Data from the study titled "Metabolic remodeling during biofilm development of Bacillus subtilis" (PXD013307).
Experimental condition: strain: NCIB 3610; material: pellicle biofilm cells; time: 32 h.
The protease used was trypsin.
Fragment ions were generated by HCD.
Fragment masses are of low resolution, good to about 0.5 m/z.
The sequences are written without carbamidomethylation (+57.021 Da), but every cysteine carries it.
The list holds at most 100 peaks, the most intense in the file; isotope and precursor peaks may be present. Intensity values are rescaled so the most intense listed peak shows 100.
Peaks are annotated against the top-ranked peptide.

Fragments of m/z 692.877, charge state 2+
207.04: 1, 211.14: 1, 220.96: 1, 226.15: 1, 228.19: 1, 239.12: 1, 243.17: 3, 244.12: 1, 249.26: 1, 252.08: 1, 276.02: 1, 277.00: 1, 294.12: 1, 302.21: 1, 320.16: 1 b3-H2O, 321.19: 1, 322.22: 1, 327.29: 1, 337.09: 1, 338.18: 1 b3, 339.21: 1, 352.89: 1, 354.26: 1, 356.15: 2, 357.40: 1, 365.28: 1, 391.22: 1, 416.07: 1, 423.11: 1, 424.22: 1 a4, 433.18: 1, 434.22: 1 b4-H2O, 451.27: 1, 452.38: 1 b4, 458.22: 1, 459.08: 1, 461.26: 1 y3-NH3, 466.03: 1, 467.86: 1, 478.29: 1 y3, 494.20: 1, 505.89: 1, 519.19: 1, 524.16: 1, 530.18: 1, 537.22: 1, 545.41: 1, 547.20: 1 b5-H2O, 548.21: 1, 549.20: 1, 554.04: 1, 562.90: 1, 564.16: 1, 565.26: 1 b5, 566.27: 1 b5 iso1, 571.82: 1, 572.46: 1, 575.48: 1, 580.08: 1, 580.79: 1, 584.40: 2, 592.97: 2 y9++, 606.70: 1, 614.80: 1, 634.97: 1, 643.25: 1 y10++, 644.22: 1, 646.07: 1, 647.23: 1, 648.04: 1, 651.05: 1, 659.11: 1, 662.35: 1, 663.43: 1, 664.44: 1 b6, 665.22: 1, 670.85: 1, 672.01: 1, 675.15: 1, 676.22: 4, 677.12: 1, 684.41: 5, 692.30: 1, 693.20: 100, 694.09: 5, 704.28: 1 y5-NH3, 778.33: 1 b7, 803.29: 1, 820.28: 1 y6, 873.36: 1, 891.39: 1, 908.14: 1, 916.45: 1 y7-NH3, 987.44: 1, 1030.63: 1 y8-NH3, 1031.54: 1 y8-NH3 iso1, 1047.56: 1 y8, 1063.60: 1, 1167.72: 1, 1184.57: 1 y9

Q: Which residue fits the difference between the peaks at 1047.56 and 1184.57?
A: The spacing comes out at 137.01. That corresponds to histidine (H), residue mass 137.06.

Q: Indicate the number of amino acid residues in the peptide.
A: 11 amino acid residues.

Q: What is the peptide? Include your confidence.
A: VTHNLVNEFRR
P(correct): 0.99

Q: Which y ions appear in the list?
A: y3, y6, y8, y9 and y10.